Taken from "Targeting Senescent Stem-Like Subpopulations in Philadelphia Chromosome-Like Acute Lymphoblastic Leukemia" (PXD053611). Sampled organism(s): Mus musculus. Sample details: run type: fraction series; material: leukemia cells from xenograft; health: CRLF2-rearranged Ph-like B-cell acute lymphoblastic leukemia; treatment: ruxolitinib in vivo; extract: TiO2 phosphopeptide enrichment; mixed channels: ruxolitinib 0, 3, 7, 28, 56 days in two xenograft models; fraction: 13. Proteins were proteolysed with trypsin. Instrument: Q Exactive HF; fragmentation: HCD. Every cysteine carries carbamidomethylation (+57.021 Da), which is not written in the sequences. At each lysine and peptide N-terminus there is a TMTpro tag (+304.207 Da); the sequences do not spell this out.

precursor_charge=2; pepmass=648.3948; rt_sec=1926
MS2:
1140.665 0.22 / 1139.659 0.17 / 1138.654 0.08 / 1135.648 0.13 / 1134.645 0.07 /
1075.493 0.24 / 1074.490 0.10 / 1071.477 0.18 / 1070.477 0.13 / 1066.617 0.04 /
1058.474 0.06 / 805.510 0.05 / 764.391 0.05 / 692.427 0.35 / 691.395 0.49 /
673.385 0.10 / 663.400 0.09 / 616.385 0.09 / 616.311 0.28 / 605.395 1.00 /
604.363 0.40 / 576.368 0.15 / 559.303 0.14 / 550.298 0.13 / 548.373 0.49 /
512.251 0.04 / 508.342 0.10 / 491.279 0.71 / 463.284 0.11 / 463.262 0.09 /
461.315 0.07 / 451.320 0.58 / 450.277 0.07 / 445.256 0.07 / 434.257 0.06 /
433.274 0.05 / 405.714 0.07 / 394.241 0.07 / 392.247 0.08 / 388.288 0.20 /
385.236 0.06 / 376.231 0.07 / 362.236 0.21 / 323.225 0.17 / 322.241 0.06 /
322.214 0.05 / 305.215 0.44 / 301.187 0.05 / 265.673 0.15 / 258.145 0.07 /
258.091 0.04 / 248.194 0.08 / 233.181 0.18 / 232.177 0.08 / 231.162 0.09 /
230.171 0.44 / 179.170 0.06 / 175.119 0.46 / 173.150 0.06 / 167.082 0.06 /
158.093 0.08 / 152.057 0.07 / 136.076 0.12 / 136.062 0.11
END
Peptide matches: {"GEISPGK": "near certain, 99%"}
PTMs: only the fixed ones | Bonds covered: 6 of 6 | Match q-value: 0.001 | Protein match: Sodium/hydrogen exchanger 7 (Slc9a7, Q8BLV3) | Observed mass: 1294.775 Da | Order not shown by the fragments: none
Marked peaks: y1 = 451.320, y2 = 508.342, y3 = 605.395, y4 = 692.427, y5 = 805.510, b1 = 362.236, b2 = 491.279, b3 = 604.363, b4 = 691.395, b4-18 = 673.385, a2 = 463.284, a3 = 576.368, a4 = 663.400, whole tag = 305.215